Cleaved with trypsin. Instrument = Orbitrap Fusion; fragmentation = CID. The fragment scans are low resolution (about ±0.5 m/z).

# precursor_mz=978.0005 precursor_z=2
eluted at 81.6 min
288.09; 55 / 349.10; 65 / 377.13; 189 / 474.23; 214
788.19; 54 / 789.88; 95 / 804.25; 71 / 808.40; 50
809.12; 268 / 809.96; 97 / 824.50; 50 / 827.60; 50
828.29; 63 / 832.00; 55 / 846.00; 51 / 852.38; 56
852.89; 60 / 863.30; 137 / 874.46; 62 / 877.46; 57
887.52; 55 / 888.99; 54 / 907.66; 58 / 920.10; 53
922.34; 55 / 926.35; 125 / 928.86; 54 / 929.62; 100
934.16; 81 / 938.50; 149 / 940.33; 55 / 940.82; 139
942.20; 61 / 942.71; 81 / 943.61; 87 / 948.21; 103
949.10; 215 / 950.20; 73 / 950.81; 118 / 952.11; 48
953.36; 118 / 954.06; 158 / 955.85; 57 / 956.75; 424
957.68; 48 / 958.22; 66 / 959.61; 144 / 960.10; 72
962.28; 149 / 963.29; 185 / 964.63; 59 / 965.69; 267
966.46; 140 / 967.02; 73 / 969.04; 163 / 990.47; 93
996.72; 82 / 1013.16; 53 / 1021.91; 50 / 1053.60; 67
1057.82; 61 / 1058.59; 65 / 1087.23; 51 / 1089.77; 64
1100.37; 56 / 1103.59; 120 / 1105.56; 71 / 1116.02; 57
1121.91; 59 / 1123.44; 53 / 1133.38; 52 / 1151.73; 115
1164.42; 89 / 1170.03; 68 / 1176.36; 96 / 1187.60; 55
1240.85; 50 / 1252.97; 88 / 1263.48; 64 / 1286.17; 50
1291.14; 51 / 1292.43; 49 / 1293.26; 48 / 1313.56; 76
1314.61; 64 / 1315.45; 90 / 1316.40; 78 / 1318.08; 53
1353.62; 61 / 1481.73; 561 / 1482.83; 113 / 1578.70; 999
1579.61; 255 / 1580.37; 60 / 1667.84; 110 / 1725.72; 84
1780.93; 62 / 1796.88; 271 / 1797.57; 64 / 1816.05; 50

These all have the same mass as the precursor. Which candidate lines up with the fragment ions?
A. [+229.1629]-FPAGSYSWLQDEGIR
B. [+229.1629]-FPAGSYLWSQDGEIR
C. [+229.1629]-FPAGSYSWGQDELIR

B fits best.

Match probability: 99%
Peak identities: 288.09 = y2 | 804.25 = y7 | 990.47 = y8 | 1103.59 = y9 | 1353.62 = y11 | 1481.73 = y13 | 1578.70 = y14 | 789.88 = y14 2+ | 377.13 = b1 | 852.38 = b6 | 965.69 = b7 | 1151.73 = b8 | 1667.84 = b13 | 1780.93 = b14 | 349.10 = a1 | 824.50 = a6 | 474.23 = y4 or b2 | 969.04 = prec-H2O 2+ | 1482.83 = y13 13C | 1579.61 = y14 13C